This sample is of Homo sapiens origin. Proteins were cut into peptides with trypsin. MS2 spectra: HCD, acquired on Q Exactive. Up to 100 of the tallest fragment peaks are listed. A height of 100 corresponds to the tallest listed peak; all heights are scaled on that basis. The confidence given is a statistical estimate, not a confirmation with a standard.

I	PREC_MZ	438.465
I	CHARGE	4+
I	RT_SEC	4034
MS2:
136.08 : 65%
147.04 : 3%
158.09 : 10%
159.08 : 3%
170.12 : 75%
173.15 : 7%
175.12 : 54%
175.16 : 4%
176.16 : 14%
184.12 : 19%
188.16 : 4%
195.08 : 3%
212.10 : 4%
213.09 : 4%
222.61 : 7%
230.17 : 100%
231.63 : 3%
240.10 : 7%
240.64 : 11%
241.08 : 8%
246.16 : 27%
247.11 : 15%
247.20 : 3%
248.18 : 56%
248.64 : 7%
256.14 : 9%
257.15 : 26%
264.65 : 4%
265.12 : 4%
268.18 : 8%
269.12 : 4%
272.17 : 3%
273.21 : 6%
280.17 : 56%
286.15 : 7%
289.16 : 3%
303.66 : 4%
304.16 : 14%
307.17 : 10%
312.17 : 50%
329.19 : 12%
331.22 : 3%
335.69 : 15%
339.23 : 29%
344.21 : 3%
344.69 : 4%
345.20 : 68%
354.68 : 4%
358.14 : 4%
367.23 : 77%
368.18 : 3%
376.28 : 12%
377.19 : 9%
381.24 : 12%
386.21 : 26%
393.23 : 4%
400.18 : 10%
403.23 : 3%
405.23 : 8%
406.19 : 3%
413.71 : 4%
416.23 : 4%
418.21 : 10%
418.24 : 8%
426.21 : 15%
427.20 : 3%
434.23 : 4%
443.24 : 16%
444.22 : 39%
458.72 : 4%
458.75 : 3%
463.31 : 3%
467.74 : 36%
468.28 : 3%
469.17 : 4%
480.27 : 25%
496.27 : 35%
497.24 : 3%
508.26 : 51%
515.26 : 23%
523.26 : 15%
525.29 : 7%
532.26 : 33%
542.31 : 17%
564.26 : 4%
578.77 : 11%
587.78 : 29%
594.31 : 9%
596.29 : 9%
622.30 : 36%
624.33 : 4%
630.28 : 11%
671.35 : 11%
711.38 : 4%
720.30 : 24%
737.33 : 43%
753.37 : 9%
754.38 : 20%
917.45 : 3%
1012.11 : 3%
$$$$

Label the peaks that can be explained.
175.12 [y1 +R]; 304.16 [y2 +E]; 280.17 [y4(2+) +VR]; 344.69 [y5(2+) +E]; 418.21 [y6(2+) +M[+15.9949]]; 564.26 [y8(2+) +EY]; 367.23 [b1 +[+229.1629]-H]; 184.12 [b1(2+)]; 496.27 [b2 +E]; 248.64 [b2(2+)]; 624.33 [b3 +Q]; 753.37 [b4 +E]; 377.19 [b4(2+)]; 458.72 [b5(2+) +Y]; 158.09 [y1-NH3]; 286.15 [y2-H2O]; 443.24 [y3-NH3]; 542.31 [y4-NH3]; 671.35 [y5-NH3]; 335.69 [y5-H2O(2+)]; 386.21 [y6-CH4SO(2+)]; 532.26 [y8-CH4SO(2+)]; 303.66 [b3-H2O(2+)]; 368.18 [b4-H2O(2+)]; 339.23 [a1]; 468.28 [a2]; 136.08 [imm(Y)]; 230.17 [tag ion]

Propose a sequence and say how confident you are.
[+229.1629]-HEQEYM[+15.9949]EVRER
Probability correct: 99%
Not ruled out: -

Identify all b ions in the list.
b1, b2, b3, b4 and b5.

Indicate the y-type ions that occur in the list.
y1, y2, y4, y5, y6 and y8.